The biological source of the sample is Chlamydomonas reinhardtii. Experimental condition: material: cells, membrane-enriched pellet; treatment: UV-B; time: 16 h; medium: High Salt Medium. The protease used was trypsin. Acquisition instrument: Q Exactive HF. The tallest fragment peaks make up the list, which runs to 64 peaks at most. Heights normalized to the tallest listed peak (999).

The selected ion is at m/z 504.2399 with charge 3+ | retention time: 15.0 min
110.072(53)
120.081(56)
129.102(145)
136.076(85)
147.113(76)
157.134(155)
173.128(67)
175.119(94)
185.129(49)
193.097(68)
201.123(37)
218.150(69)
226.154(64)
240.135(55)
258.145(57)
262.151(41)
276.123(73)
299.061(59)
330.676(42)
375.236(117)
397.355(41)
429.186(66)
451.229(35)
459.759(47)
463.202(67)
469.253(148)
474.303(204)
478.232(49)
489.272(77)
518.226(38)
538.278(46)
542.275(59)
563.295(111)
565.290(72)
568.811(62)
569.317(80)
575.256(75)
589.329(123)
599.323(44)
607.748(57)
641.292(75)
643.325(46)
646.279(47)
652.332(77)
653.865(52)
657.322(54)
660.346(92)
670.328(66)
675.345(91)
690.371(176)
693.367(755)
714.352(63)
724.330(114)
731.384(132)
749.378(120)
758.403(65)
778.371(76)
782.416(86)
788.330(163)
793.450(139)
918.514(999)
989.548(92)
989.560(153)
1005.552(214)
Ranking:
- ALLNSSHM[Oxidation]YMEAK | 0.90
PTMs: oxidation on M8; Elemental formula: C64H103N17O21S2; Error: +1.5 ppm; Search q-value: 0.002; Protein match: Dihydrolipoyl dehydrogenase (CHLRE_18g749847v5, A8J1T4)
Fragment matches: y6 = 788.330 | a2 = 157.134 | y1-H2O = 129.102 | y6-CH4SO = 724.330 | immonium Y = 136.076 | y1 = 147.113 | y5 = 641.292 | y2 = 218.150 | y7++ = 463.202 | immonium H = 110.072 | y4 = 478.232 | b2 = 185.129 | y2-NH3 = 201.123